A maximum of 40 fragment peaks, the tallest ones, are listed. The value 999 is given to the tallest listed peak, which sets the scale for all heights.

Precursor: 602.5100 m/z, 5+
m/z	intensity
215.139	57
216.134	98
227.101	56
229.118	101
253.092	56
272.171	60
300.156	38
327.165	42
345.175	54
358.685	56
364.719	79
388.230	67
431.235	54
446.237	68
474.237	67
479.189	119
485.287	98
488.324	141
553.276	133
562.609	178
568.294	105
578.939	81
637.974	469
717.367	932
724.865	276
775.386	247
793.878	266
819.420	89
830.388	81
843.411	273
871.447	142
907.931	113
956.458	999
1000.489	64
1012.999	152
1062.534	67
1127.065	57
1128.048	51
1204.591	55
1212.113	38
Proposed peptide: ISKEQGLEVLPEHDPIRDQSWYVNR 90%
Modifications: none | Elemental formula: C133H206N38O42 | Theoretical neutral mass: 3007.5152 Da | Intensity explained: 63% | From protein: Probable JmjC domain-containing histone demethylation protein 2C (Jmjd1c, Q69ZK6) | Location: 2219-2243 | Taxon: Mus musculus | Neutral mass: 3007.514 Da | Order taken from the database: I1-Q5, G6-L7, H13-D14, P15-Y22, V23-R25
Matched peaks:
216.13,internal SK
227.10,internal PE
229.12,internal EV
253.09,internal HD
300.16,internal GLE
327.17,internal SKE-H2O
345.18,internal SKE
388.23,y3
479.19,internal PEHD
562.61,y13+++
637.97,y15+++
717.37,y11++
843.41,y13++
907.93,y14++
956.46,y15++
1013.00,y16++
1062.53,y17++
1127.07,y18++
1212.11,y20++

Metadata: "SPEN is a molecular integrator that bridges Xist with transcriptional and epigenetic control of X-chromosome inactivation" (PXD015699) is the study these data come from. Species sampled: Mus musculus. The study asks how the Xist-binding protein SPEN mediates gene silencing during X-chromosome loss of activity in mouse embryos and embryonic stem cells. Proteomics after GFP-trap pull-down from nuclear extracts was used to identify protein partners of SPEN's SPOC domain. Recorded for this sample: material: nuclear extract; extract: GFP-trap immunoprecipitate. The peptides result from digestion with trypsin. How were the spectra acquired? On Q Exactive HF-X, using HCD.